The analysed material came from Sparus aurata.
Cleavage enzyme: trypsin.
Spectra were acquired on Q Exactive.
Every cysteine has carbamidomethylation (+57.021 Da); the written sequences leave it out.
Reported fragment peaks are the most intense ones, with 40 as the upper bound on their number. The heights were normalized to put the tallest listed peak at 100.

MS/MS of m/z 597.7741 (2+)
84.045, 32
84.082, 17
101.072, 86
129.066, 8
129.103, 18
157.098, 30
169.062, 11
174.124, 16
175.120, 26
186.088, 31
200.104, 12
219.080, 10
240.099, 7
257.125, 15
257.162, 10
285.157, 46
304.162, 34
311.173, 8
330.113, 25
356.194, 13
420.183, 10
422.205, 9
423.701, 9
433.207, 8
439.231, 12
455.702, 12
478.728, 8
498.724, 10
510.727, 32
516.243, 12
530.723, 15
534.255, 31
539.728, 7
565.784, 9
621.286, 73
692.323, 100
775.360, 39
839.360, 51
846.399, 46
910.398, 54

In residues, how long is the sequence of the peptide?
11 residues long.

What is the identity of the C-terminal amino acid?
Arginine [R].

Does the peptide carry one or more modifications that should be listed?
Yes. Mods: oxidation on M5.

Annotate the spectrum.
| m/z | ion |
|---|---|
| 175.120 | y1+ |
| 304.162 | y2+ |
| 433.207 | y3+ |
| 534.255 | y4+ |
| 621.286 | y5+ |
| 692.323 | y6+ |
| 839.360 | y7+ |
| 420.183 | y7++ |
| 910.398 | y8+ |
| 455.702 | y8++ |
| 157.098 | b2+ |
| 285.157 | b3+ |
| 356.194 | b4+ |
| 516.243 | y4-H2O+ |
| 775.360 | y7-CH4SO+ |
| 846.399 | y8-CH4SO+ |
| 423.701 | y8-CH4SO++ |
| 510.727 | y9-H2O++ |
| 539.728 | y10-NH3++ |
| 439.231 | b5-CH4SO+ |
| 129.103 | a2+ |
| 257.162 | a3+ |
| 186.088 | int(GQ) |
| 200.104 | int(QA) |
| 219.080 | int(AM(ox)) |
| 257.125 | int(GQA) |
| 84.045 | Imm-E-H2O |
| 101.072 | Imm-Q |

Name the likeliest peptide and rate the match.
  VGQAM(ox)ASTEER (0.99)

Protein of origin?
Dolichyl-diphosphooligosaccharide--protein glycosyltransferase subunit STT3A (STT3A, A0A671VY27), residues 600 to 610.